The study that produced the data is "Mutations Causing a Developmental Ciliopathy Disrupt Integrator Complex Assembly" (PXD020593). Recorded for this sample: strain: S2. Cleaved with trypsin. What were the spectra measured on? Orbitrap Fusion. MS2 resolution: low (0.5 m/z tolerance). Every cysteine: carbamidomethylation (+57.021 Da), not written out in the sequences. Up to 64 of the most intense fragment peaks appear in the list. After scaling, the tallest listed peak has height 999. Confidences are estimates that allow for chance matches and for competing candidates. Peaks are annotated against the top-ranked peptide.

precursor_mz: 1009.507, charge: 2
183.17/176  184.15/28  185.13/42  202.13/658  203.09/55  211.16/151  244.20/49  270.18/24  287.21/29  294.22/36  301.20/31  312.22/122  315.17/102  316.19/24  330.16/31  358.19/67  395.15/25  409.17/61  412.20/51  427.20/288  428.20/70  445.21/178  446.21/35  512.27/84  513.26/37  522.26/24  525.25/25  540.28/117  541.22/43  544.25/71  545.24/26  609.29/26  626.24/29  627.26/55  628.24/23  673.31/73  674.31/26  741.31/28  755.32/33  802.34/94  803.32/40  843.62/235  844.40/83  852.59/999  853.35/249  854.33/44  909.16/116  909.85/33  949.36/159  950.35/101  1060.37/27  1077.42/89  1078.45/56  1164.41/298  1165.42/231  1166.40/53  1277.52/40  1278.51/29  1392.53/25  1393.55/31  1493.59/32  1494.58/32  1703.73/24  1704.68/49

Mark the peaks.
852.59  y16^2
202.13  b2
1164.41  y11
427.20  y5-H2O
843.62  y16-H2O^2
1165.42  y11 iso1
445.21  y5
949.36  y9
909.16  y17^2
315.17  b3
950.35  y9 iso1
802.34  y8
1077.42  y10
673.31  y7
544.25  y6
358.19  y4
1078.45  y10 iso1
412.20  b4
244.20  y2
185.13  b2-NH3
803.32  y8 iso1
1277.52  y12
446.21  y5 iso1
1494.58  y14 iso1
1493.59  y14
301.20  y3
1278.51  y12 iso1
626.24  b6
287.21  a3
741.31  b7
1060.37  y10-NH3
674.31  y7 iso1
609.29  b6-NH3
545.24  y6 iso1
525.25  b5
395.15  b4-NH3
1392.53  y13
1703.73  y16

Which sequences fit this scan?
  SNIPLTDISQFEEVSGGPK	secure, 99%

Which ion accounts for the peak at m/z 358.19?
Peak m/z 358.19 -> y4: the last 4 residues (GGPK), charge 1+.

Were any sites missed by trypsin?
No.